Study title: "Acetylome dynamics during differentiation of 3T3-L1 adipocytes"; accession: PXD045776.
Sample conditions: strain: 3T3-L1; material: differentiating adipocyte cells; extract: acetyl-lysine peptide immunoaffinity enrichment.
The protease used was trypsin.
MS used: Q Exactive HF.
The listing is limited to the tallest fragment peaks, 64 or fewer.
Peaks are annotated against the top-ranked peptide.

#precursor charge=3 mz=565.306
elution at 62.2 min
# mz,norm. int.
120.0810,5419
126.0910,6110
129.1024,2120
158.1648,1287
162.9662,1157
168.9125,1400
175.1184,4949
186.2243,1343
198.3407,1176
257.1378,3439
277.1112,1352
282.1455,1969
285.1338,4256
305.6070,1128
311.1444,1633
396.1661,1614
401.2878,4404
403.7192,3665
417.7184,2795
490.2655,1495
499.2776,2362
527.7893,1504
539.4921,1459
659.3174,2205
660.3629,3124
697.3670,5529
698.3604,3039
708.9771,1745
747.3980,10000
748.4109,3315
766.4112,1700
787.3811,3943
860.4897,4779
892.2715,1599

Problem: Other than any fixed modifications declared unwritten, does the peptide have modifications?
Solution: Reportable modification: yes; acetylation on K5.

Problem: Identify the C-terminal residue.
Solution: Arginine, R.

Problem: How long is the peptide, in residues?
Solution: Number of residues: 14.

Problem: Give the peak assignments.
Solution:
120.0810 → immonium F
126.0910 → immonium K(ac)-NH3
175.1184 → y1
257.1378 → a2
285.1338 → b2
396.1661 → b3-H2O
401.2878 → y3
417.7184 → b6²⁺
490.2655 → y9-H2O²⁺
499.2776 → y9²⁺
660.3629 → y6
697.3670 → b5
747.3980 → y7
860.4897 → y8

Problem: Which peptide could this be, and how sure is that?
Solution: HFELK[Acetyl]HLSSGDLLR
Certainty: high
Also possible: -